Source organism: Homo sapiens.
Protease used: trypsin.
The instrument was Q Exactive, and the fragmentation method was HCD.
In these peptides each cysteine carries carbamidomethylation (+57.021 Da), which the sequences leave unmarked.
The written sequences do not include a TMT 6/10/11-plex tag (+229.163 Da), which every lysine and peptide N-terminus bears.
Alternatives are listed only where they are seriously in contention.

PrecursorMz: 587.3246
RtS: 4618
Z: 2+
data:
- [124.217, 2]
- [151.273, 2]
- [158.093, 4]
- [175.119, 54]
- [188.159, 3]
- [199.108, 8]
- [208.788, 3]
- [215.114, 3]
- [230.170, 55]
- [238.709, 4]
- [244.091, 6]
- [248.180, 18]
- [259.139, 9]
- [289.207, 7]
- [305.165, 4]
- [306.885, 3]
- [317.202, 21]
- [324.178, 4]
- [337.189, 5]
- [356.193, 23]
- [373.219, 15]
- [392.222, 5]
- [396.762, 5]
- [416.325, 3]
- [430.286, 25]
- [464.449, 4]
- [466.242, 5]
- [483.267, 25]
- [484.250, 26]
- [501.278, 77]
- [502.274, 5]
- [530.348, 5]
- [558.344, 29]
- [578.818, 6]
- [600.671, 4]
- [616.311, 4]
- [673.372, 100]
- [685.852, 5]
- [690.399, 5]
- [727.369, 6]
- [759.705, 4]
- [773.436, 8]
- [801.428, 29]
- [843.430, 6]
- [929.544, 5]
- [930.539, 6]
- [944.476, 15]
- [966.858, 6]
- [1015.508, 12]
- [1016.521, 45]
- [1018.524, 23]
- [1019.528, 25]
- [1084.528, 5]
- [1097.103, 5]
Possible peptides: {"SLQDQPTR": "99%"}
Modified residues: only the fixed ones; Elemental formula: C46[13C]4H85N14[15N]O17; Calculated monoisotopic mass: 1172.6352 Da; Error: -0.5 ppm; Share of listed intensity explained: 67%; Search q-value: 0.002; From protein: Misshapen-like kinase 1 (MINK1, Q8N4C8); Location: 601-608; Protein's organism: Homo sapiens
Peak identities:
m/z 158.093: y1-17
m/z 175.119: y1
m/z 199.108: int. PT
m/z 230.170: cleaved tag
m/z 244.091: int. QD
m/z 259.139: y2-17
m/z 289.207: a1
m/z 317.202: b1
m/z 356.193: y3-17
m/z 373.219: y3
m/z 430.286: b2
m/z 483.267: y4-18
m/z 484.250: y4-17
m/z 501.278: y4
m/z 530.348: a3
m/z 558.344: b3
m/z 673.372: b4
m/z 773.436: a5
m/z 801.428: b5